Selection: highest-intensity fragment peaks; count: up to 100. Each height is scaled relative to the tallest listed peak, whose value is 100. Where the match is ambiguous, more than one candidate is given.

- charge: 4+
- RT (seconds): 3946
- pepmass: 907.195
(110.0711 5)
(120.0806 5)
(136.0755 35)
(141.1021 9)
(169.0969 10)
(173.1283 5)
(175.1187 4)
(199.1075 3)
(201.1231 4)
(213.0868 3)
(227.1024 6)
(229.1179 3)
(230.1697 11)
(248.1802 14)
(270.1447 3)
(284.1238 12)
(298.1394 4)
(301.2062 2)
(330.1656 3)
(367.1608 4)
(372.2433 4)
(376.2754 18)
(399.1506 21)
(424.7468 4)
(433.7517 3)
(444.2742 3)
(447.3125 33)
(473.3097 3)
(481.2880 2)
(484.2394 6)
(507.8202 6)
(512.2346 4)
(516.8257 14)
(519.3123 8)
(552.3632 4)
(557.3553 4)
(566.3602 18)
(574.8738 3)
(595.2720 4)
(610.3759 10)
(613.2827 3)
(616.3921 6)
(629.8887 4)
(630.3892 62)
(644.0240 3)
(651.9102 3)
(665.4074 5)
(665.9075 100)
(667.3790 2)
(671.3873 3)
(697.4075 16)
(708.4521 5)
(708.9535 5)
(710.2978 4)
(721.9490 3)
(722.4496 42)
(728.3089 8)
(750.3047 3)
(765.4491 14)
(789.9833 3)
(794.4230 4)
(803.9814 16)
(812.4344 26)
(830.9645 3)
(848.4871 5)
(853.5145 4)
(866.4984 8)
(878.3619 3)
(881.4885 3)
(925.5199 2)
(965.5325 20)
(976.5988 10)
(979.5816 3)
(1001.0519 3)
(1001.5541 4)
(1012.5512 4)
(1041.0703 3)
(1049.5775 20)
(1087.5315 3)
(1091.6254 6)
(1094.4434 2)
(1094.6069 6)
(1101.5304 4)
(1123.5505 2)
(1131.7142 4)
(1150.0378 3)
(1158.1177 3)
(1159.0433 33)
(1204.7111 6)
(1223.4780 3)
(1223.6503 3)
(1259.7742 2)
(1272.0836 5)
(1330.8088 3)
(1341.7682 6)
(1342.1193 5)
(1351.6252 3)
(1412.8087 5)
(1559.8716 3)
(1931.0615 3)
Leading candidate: [TMT6plex]-AAFFVTLDESEQGYREEDPEASIDSYAK[TMT6plex] - 99%
Mods: a TMT 6/10/11-plex tag on the N-terminus and a TMT 6/10/11-plex tag on K28; Share of listed intensity explained: 32%; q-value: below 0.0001; From protein: Carnitine O-palmitoyltransferase 1, liver isoform (Cpt1a, P97742); Residues: 414-441; Taxon: Mus musculus; Residues the ladder does not order: F4-V5, S10-E17, P19-E20
Fragment assignments:
120.0806: imm. F
136.0755: imm. Y
230.1697: cleaved tag
298.1394: internal PEA
301.2062: b1
330.1656: internal TLD
372.2433: b2
376.2754: y1
447.3125: y2
519.3123: b3
610.3759: y3
613.2827: internal PEASID
697.4075: y4
765.4491: b5
794.4230: y5-H2O
812.4344: y5
848.4871: b6-H2O
866.4984: b6
925.5199: y6
979.5816: b7
1012.5512: y7
1094.6069: b8
1101.5304: b17 2+
1150.0378: b18-H2O 2+
1159.0433: b18 2+
1223.6503: b9
1272.0836: b20 2+
1342.1193: b22-H2O 2+

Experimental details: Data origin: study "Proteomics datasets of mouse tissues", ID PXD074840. The material is from Mus musculus. Conditions of this sample: strain: C57BL/6N; sex: male and female mixed in TMT set. Digestion: trypsin. Instrument: Orbitrap Exploris 240, HCD.